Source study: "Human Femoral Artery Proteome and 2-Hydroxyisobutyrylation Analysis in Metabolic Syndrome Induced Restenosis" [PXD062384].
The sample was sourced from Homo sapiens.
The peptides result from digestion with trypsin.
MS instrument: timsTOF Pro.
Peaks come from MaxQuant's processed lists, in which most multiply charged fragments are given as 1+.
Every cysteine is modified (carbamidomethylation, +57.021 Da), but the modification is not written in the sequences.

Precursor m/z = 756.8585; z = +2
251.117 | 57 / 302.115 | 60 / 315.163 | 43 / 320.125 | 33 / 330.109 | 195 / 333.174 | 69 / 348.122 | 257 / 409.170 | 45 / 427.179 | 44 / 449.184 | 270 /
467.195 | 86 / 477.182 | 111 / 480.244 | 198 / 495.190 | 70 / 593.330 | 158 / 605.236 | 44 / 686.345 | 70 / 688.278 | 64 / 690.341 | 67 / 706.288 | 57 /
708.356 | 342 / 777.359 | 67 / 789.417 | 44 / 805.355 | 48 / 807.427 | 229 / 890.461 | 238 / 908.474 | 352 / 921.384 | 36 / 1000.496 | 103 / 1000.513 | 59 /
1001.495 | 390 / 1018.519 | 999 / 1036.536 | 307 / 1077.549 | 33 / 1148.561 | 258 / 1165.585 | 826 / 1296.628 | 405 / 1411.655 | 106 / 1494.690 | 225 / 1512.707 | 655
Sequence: TDMFQT[-18.0106]VDLFEGK (75%); else anything else (25%)
Precursor neutral mass: 1511.702 Da
Assignments:
315.163  y3-H2O
320.125  a3
330.109  b3-H2O
333.174  y3
348.122  b3
467.195  a4
477.182  b4-H2O
480.244  y4
495.190  b4
593.330  y5
605.236  b5-H2O
688.278  b6-H2O
690.341  y6-H2O
706.288  b6
708.356  y6
777.359  a7
789.417  y7-H2O
805.355  b7
807.427  y7
890.461  y8
1000.513  y9-H2O
1001.495  y9-NH3
1018.519  y9
1148.561  y10-NH3
1165.585  y10
1296.628  y11
1411.655  y12
1512.707  prec